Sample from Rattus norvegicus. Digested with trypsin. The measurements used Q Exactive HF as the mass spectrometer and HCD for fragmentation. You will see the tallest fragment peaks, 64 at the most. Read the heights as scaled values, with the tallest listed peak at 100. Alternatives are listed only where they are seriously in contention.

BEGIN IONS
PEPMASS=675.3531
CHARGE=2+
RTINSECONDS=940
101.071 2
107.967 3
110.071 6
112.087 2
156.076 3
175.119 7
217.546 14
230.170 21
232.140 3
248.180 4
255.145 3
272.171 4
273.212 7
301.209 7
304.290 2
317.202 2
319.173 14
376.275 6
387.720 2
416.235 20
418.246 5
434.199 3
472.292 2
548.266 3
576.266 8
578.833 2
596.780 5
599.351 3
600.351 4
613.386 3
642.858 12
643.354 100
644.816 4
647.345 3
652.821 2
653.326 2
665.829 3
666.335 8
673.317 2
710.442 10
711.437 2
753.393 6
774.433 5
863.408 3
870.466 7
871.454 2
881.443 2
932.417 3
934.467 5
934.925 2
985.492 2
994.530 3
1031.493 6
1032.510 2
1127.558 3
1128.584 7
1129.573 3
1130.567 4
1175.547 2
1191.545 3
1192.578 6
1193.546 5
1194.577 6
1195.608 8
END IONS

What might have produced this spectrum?
#1 [+229.1629]-ADC[+57.0215]PPGM[+15.9949]K[+229.1629] (confidence 95%)

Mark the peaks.
376.275: y1 | 774.433: y5 | 387.720: y5^2+ | 934.467: y6 | 301.209: b1 | 416.235: b2 | 576.266: b3 | 673.317: b4 | 613.386: y4-CH4SO | 710.442: y5-CH4SO | 870.466: y6-CH4SO | 985.492: y7-CH4SO | 1031.493: y7-H2O | 273.212: a1 | 548.266: a3 | 643.354: precursor-CH4SO^2+ | 666.335: precursor-H2O^2+ | 230.170: intact tag

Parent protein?
Alpha-kinase 1 (Alpk1, A0ABK0LNX0), residues 378 to 385 (other genes whose proteins hold it: 1).

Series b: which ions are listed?
b1, b2, b3 and b4.

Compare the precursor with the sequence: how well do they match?
The computed m/z is 675.3515; the error is therefore +2.3 ppm.